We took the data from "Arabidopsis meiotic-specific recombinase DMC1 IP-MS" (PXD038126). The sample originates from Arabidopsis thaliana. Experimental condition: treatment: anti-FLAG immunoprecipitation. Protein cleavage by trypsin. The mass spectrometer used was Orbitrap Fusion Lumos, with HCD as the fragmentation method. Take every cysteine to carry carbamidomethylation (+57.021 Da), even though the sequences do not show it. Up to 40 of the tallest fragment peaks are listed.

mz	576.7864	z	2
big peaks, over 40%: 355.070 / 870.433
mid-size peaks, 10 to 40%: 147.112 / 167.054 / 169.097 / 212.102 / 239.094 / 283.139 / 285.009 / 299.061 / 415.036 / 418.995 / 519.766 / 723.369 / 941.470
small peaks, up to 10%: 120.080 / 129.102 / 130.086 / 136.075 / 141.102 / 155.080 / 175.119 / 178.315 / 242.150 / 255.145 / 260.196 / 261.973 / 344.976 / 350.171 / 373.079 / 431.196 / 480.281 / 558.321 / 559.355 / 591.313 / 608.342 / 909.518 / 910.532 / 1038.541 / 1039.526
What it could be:
  GGPAFDQGYLK [99%]
Elemental formula: C53H77N13O16; Calculated mass: 1151.5611 Da; Mass error: -2.5 ppm; Share of listed intensity explained: 41%; Cleavages seen: 8 of 10; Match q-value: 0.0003; Protein match: Ammonium transporter 2 (AMT2, Q9M6N7); Location: 90-100; Species: Arabidopsis thaliana
Fragment ions:
120.080 F immonium
129.102 y(1)-H2O
130.086 y(1)-NH3
136.075 Y immonium
147.112 y(1)
212.102 b(3)
255.145 a(4)
260.196 y(2)
283.139 b(4)
480.281 y(4)
519.766 y(9) 2+
591.313 y(5)-NH3
608.342 y(5)
723.369 y(6)
870.433 y(7)
941.470 y(8)